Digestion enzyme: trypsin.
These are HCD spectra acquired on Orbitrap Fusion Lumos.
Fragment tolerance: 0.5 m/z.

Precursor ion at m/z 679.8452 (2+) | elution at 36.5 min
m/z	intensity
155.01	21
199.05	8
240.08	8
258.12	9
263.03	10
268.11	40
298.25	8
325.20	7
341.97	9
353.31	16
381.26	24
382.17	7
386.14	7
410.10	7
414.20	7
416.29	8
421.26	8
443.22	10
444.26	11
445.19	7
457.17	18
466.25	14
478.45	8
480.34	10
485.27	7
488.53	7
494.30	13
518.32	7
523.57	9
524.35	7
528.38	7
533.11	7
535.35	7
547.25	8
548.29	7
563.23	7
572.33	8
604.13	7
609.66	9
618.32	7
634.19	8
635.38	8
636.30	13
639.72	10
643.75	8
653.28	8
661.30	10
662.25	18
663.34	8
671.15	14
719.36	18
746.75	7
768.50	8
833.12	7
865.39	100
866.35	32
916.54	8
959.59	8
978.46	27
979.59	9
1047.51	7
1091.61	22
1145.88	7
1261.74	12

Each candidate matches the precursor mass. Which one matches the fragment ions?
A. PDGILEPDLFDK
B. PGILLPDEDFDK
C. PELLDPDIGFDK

B. Series b and y, matched ions: 2 for A, 11 for B and 2 for C.

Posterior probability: 99%
Peak assignments:
| m/z | ion |
|---|---|
| 653.28 | y5 |
| 768.50 | y6 |
| 865.39 | y7 |
| 978.46 | y8 |
| 1091.61 | y9 |
| 1261.74 | y11 |
| 155.01 | b2 |
| 268.11 | b3 |
| 381.26 | b4 |
| 494.30 | b5 |
| 636.30 | y5-NH3 |
| 240.08 | a3 |
| 353.31 | a4 |
| 466.25 | a5 |
| 671.15 | precursor-H2O²⁺ |
| 382.17 | b4+i |
| 866.35 | y7+i |
| 979.59 | y8+i |